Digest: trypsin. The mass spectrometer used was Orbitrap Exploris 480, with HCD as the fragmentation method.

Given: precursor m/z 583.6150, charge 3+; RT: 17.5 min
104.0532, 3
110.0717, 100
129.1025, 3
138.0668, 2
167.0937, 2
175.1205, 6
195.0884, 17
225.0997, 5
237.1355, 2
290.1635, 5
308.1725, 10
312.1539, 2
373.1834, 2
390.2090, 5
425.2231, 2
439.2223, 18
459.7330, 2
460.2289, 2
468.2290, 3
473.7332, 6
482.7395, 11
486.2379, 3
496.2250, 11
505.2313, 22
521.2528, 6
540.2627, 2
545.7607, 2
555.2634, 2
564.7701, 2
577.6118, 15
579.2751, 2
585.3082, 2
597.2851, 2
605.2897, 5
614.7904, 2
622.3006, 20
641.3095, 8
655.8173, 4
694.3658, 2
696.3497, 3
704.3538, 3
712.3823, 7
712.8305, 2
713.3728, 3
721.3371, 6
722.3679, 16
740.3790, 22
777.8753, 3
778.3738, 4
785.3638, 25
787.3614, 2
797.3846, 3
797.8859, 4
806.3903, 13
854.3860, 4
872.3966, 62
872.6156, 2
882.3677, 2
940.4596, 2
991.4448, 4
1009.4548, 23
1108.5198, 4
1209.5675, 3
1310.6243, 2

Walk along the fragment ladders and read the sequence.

Precursor m/z = 583.6150, charge = 3+, neutral mass = 1747.823 Da.

y series, C-terminal end first, starting from the mass of water plus a proton (19.018):
y1 175.1205: +156.1027 = R
y3 390.2090: +215.0885 = a gap that may be N + T, or Q + S (this step gives no order)
y4 521.2528: +131.0438 = M
y5 622.3006: +101.0478 = T
y6 785.3638: +163.0632 = Y
y7 872.3966: +87.0328 = S
y8 1009.4548: +137.0582 = H
y9 1108.5198: +99.0650 = V
y10 1209.5675: +101.0477 = T
y11 1310.6243: +101.0568 = T
From the final y ion to the whole peptide (MH+): 438.21 = a stretch of undetermined residues

b series, N-terminal residue first, counted from a proton (1.007):
b2 195.0884: +194.0811 = a gap that may be G + H (this step gives no order)
b3 308.1725: +113.0841 = L/I
b5 540.2627: +232.0902 = a gap that may be M + T (this step gives no order)
b6 641.3095: +101.0468 = T
b7 740.3790: +99.0695 = V

The complement of y 1310.6243 lies 131.04 from b 308.1725: M

So far the sequence reads (194.0811 Da)LMTTVHSYTM(215.0885 Da)R, with masses in place of the unread parts. L = Leu or Ile.

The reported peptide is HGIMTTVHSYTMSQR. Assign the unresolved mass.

- HG: calculated 194.080, observed 194.0811
- SQ: calculated 215.091, observed 215.0885
The peptide's calculated mass is 1747.813 Da.

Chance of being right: 99%
Fragment annotation:
y(1) +R 175.1205
y(3) +SQ 390.2090
y(4) +M 521.2528
y(5) +T 622.3006
y(6) +Y 785.3638
y(7) +S 872.3966
y(8) +H 1009.4548
y(8)^2 505.2313
y(9) +V 1108.5198
y(10) +T 1209.5675
y(10)^2 605.2897
y(11) +T 1310.6243
y(11)^2 655.8173
y(12)^2 +M 721.3371
y(13)^2 +I 777.8753
y(14)^2 +G 806.3903
b(2) +HG 195.0884
b(3) +I 308.1725
b(5) +MT 540.2627
b(6) +T 641.3095
b(7) +V 740.3790
b(8)^2 +H 439.2223
b(9)^2 +S 482.7395
b(11)^2 +YT 614.7904
y(3)-17 373.1834
y(7)-18 854.3860
y(8)-18 991.4448
y(8)-18^2 496.2250
y(9)-18^2 545.7607
y(14)-18^2 797.3846
b(3)-18 290.1635
b(6)-18^2 312.1539
b(7)-18 722.3679
b(9)-18^2 473.7332
b(10)-18^2 555.2634
a(2) 167.0937
a(7) 712.3823
parent-18^3 577.6118
int HS 225.0997
int VH 237.1355
immonium M 104.0532
immonium H 110.0717
y(13)^2 M+1 778.3738
y(14)-18^2 M+1 797.8859